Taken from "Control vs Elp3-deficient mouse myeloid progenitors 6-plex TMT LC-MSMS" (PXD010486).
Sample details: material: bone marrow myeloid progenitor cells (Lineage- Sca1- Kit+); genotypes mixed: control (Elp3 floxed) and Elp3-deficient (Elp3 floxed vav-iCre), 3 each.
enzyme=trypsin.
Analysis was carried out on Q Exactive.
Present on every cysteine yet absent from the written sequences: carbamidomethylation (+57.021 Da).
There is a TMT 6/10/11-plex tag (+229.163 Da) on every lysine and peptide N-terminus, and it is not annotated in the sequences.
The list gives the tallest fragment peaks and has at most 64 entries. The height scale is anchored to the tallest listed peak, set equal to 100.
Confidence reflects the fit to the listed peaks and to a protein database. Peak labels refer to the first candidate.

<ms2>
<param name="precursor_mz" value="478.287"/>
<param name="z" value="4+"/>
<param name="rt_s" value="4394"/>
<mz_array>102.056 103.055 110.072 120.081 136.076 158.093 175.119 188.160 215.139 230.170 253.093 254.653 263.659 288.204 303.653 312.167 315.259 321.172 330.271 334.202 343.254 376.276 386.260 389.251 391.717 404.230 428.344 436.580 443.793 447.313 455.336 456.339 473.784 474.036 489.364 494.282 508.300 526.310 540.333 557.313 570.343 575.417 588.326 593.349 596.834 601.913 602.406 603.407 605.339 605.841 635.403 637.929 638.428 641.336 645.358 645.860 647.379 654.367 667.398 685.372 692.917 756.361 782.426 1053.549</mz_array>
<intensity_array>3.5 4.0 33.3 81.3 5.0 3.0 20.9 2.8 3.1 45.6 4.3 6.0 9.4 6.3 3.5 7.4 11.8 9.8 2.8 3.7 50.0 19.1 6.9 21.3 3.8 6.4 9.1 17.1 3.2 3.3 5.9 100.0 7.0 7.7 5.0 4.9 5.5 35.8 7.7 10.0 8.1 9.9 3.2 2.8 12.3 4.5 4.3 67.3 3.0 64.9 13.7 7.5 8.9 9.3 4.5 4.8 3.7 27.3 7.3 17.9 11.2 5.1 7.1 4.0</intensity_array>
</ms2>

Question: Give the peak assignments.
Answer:
y(1) 175.119
y(2) 288.204
y(3) 389.251
y(4) 526.310
y(4)^2 263.659
y(5) 641.336
y(5)^2 321.172
y(6) 756.361
y(7)^2 557.313
y(8)^2 605.841
y(8)^3 404.230
y(9)^2 654.367
y(9)^3 436.580
b(1) 343.254
b(2) 456.339
b(3) 603.407
b(7)^2 635.403
b(8)^2 692.917
y(1)-NH3 158.093
y(4)-H2O 508.300
y(4)-H2O^2 254.653
y(5)-H2O^2 312.167
y(8)-H2O^2 596.834
y(9)-H2O^2 645.358
y(9)-NH3^2 645.860
a(1) 315.259
a(2) 428.344
a(3) 575.417
p-H2O^4 473.784
p-NH3^4 474.036
internal TL 215.139
internal DH 253.093
internal PKD 570.343
internal PPKD 667.398
internal PKDD 685.372
internal PPKDD 782.426
imm(H) 110.072
imm(F) 120.081
whole tag 230.170

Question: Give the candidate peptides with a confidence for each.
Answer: LLFPPKDDHTLR
Chance of being right: 99%

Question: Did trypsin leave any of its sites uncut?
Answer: No cut occurred after K6, so the count is 1.